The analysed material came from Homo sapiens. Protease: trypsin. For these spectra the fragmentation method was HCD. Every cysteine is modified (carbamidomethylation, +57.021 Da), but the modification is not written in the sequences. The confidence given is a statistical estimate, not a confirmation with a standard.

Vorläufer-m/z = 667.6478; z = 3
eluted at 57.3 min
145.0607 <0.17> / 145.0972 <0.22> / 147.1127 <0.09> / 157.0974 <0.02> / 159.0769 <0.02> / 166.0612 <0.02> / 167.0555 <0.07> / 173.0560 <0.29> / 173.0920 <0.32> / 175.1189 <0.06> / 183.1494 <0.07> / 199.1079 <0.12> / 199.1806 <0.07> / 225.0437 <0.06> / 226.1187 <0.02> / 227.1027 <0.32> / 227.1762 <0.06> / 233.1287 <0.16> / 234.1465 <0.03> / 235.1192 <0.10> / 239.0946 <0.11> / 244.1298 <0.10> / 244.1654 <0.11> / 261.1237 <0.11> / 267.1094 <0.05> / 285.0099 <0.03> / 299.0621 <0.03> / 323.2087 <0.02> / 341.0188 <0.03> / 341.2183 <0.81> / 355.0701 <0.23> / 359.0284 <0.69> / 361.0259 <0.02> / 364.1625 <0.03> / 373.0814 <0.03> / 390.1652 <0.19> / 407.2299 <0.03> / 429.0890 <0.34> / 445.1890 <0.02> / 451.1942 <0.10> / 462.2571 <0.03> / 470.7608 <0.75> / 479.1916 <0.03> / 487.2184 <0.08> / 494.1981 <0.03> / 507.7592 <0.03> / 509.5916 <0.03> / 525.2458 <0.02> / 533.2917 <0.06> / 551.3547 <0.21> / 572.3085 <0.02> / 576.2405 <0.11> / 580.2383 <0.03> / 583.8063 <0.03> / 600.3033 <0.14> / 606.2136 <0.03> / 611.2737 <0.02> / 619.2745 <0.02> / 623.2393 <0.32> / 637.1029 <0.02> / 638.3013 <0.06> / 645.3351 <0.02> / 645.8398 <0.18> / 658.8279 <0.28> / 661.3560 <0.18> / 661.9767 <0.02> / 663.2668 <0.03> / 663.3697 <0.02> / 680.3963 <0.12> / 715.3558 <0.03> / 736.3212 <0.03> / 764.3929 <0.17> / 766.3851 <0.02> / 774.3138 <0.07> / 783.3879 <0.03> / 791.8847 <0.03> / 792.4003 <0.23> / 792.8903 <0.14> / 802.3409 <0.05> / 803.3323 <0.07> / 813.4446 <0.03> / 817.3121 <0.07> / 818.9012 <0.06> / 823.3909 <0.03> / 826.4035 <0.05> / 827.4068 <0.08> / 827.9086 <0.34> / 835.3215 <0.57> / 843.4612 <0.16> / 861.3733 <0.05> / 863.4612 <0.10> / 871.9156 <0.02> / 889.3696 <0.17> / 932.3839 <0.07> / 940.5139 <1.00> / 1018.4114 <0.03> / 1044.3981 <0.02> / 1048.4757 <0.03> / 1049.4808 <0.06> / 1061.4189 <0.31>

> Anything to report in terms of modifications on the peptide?
Yes. Modification(s): carbamylation on the N-terminus.

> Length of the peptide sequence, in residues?
Residues: 17.

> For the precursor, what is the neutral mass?
The m/z less the proton mass (1.00728), all multiplied by 3, is 1999.922 Da.

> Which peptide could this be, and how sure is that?
(+43.01)-ESPHEPDPEPYEPIPPK (99%)

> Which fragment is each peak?
145.06	a1
147.11	y1
173.06	b1
199.11	internal EP-CO
227.10	internal EP
233.13	internal PY-CO
235.12	internal PH
244.17	y2
261.12	internal PY
267.11	internal HE
323.21	y3-H2O
341.22	y3
364.16	internal PHE
390.17	internal EPY
451.19	internal SPHE
470.76	y8 2+
479.19	internal HEPD
487.22	internal PEPY
494.20	b4
551.35	y5
576.24	internal PHEPD
583.81	y10 2+
600.30	internal PYEPI
623.24	b5
661.98	p-NH3 3+
663.37	y6-NH3
680.40	y6
774.31	b13 2+
817.31	b7-H2O
835.32	b7
843.46	y7
940.51	y8
1061.42	b9